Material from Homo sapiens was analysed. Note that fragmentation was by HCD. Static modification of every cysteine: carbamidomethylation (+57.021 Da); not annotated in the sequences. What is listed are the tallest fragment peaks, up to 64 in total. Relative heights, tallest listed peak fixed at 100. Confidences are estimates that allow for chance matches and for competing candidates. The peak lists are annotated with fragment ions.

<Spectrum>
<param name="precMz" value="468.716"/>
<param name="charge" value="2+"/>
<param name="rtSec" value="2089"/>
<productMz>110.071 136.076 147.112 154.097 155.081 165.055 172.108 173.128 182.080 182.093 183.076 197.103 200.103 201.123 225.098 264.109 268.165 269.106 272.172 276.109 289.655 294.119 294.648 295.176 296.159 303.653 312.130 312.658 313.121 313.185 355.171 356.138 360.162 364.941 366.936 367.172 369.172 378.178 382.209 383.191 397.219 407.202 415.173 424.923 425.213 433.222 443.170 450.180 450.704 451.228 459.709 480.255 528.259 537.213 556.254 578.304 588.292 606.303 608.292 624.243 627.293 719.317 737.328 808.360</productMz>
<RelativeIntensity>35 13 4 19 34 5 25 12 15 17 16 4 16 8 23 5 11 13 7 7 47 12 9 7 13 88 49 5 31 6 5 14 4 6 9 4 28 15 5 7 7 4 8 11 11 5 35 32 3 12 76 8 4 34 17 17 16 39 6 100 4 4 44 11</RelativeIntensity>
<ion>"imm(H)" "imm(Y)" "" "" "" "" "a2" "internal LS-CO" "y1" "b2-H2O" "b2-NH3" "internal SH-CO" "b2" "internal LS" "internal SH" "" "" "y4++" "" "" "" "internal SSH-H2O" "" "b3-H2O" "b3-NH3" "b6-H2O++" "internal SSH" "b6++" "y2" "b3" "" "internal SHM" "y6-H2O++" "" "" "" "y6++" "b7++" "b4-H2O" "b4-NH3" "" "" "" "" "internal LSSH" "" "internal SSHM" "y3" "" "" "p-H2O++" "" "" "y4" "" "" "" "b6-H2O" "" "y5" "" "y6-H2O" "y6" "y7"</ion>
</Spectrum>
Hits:
1. QALSSHMY (high)
Modifications: none
Theoretical neutral mass: 935.4171 Da
Bond coverage: 7 of 7
Protein: Mitotic checkpoint serine/threonine-protein kinase BUB1 (BUB1, O43683)
Location: 664-671
Precursor neutral mass: 935.417 Da
Order not shown by the fragments: none